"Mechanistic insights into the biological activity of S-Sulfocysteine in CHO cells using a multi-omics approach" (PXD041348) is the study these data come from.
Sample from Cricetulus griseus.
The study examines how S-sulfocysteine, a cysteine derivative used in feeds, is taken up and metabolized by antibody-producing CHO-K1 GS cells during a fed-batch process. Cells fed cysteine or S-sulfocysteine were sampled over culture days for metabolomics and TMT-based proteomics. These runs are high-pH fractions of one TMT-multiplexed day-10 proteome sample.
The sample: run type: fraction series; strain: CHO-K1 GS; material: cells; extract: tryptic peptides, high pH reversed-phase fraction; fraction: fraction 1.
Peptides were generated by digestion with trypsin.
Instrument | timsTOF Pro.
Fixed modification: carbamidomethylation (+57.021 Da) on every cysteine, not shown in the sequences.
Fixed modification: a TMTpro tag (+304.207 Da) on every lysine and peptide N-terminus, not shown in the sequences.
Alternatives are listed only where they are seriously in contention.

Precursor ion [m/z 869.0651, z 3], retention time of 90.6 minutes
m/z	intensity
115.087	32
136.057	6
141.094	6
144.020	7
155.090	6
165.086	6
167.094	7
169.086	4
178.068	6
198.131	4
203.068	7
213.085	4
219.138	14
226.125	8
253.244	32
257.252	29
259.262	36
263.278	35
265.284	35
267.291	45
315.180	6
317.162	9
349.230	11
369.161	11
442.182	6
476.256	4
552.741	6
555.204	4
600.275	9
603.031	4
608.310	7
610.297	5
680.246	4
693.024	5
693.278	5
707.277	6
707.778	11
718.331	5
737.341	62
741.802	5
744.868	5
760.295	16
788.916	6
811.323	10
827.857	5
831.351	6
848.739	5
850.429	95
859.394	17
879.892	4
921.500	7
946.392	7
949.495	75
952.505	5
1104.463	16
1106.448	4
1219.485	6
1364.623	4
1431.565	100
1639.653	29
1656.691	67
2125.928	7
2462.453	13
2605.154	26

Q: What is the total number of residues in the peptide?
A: 20 amino acid residues.

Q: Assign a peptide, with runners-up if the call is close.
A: DGMELVPQPDDGTSVCQCHR
Certainty: 99%

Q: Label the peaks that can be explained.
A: y12 at 1431.565, b5 at 850.429, b6 at 949.495, y14 at 1656.691, b4 at 737.341, y14-NH3 at 1639.653, precursor at 2605.154, y5 at 760.295, y9 at 1104.463, y12-NH3^2+ at 707.778, y4 at 600.275, b3 at 608.310, a6 at 921.500, y7 at 946.392, y10 at 1219.485, y12-H2O^2+ at 707.277, y9^2+ at 552.741, internal-PD at 213.085

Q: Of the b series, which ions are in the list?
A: b3, b4, b5 and b6.

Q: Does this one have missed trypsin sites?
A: No missed cleavages.

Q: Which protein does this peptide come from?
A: KDEL motif-containing protein 2 (Poglut3, A0A061I344), residues 480 to 499; the same sequence is also encoded elsewhere (other genes: 1).

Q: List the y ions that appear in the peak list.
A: y4, y5, y7, y9, y10, y12 and y14.